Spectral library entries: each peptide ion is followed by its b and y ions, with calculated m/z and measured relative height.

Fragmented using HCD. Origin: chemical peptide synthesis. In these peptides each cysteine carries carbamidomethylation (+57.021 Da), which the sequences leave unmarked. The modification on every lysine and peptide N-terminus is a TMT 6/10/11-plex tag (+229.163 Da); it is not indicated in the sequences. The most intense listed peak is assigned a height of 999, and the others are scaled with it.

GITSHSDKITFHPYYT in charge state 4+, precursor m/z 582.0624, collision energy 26
120.066	60	y1+
283.129	140	y2+
363.211	90	b5++
406.727	40	b6++
428.915	60	b8+++
464.240	40	b7++
466.610	70	b9+++
500.293	100	b10+++
501.323	30	b3+
543.245	240	y4+
549.315	130	b11+++
588.355	110	b4+
595.002	999	b12+++
627.353	30	b13+++
681.707	190	b14+++
699.411	20	b9++
736.061	60	b15+++
749.935	10	b10++
757.398	20	y10++
800.914	110	y11++
823.469	70	b11++
869.444	20	y12++

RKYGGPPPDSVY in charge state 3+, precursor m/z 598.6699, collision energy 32
182.081	350	y1+
281.150	60	y2+
510.821	60	b5++
559.348	60	b6++
607.874	50	b7++
656.401	20	b8++
677.314	20	y6+
713.914	999	b9++
757.430	759	b10++
806.964	140	b11++
1020.635	30	b5+

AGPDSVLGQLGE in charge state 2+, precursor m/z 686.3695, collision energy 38
148.060	150	y1+
205.082	240	y2+
301.207	100	b1+
318.166	130	y3+
358.229	70	b2+
570.308	370	b4+
657.341	629	b5+
756.409	999	b6+
869.493	210	b7+
926.514	170	b8+
1054.573	180	b9+